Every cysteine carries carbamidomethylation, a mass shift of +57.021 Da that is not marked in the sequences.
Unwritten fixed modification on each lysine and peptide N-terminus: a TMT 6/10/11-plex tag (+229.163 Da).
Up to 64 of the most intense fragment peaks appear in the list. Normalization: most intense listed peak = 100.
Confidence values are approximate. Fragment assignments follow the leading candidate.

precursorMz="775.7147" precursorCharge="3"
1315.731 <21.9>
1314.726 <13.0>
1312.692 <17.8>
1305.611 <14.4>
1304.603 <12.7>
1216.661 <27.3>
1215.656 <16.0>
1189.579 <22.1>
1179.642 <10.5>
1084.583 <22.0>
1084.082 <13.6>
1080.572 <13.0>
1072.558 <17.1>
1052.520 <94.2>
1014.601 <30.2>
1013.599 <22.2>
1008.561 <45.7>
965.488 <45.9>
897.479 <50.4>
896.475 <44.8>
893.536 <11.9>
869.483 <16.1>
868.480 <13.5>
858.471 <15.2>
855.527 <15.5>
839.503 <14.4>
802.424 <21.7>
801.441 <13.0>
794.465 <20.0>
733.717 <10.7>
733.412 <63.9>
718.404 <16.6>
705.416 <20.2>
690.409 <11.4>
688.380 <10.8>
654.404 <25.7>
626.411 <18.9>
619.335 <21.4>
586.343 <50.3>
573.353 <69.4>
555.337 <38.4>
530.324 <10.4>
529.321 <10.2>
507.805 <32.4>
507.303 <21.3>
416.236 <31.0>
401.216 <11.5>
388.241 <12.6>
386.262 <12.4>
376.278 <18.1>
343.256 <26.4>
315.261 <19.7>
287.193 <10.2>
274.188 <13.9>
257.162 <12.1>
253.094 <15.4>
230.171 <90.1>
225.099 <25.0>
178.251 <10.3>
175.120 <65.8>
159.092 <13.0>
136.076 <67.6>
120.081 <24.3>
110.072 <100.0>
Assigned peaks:
175.120 → y1 +R
274.188 → y2 +V
573.353 → y4 +WL
688.380 → y5 +D
802.424 → y6 +N
965.488 → y7 +Y
1052.520 → y8 +S
1189.579 → y9 +H
1304.603 → y10 +D
343.256 → b1 +L
619.335 → b3 +M(+15.99)E
718.404 → b4 +V
257.162 → y2-NH3
555.337 → b3-CH4SO
654.404 → b4-CH4SO
801.441 → b5-CH4SO
1072.558 → b8-CH4SO
315.261 → a1
690.409 → a4
110.072 → H immonium
136.076 → Y immonium
159.092 → W immonium
230.171 → tag ion
1305.611 → y10 M+1
Sequence: LM(+15.99)EVM(+15.99)GVDHSYNDWLVR
Confidence: confident
Chemical formula: C99[13C]4H158N25[15N]O31S2
Theoretical neutral mass: 2324.1132 Da
Mass error: +3.9 ppm
Explained intensity: 49%
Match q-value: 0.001
Residues whose order the peaks leave open: M2-E3, M5-V7, W14-L15

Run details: The specimen is from Desulfitobacterium hafniense DCB-2. Recorded for this sample: strain: DCB-2; material: cells; extract: OFF-Gel peptide fraction; fraction: 02. Cleavage enzyme: trypsin. Spectra were acquired by HCD fragmentation; the instrument was Orbitrap Fusion Lumos.